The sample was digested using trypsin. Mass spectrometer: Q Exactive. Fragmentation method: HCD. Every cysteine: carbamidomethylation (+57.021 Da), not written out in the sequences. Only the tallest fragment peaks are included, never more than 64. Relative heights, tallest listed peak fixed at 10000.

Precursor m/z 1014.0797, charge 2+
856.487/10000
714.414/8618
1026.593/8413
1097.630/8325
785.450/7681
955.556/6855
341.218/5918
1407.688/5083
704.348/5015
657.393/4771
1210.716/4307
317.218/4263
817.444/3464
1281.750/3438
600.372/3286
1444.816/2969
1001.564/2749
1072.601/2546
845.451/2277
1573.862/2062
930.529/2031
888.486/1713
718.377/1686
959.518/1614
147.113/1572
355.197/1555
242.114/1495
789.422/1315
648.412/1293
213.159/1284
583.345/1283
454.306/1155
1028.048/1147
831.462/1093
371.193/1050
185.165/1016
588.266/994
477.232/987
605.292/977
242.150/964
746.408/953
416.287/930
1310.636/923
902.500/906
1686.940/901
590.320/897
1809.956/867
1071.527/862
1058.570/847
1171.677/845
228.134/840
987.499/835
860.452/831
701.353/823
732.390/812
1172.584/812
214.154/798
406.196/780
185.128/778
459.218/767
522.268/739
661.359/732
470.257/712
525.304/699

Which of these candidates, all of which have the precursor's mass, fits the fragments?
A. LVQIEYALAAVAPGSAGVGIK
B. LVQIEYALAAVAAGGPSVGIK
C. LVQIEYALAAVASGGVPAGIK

Chosen: B (LVQIEYALAAVAAGGPSVGIK).

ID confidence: 99%
Ions assigned: y1+ +K (147.113), y3+ +GI (317.218), y4+ +V (416.287), y6+ +PS (600.372), y7+ +G (657.393), y8+ +G (714.414), y9+ +A (785.450), y10+ +A (856.487), y11+ +V (955.556), y12+ +A (1026.593), y13+ +A (1097.630), y14+ +L (1210.716), y15+ +A (1281.750), y16+ +Y (1444.816), y17+ +E (1573.862), y18+ +I (1686.940), b2+ +LV (213.159), b3+ +Q (341.218), b4+ +I (454.306), b5+ +E (583.345), b6+ +Y (746.408), b7+ +A (817.444), b8+ +L (930.529), b9+ +A (1001.564), b10+ +A (1072.601), b11+ +V (1171.677), a2+ (185.165), internal AL (185.128), internal QI-CO (214.154), internal VQ (228.134), internal GPS (242.114), internal QI (242.150), internal QIE (371.193), internal IEY (406.196), internal VQIE (470.257), internal IEYA (477.232)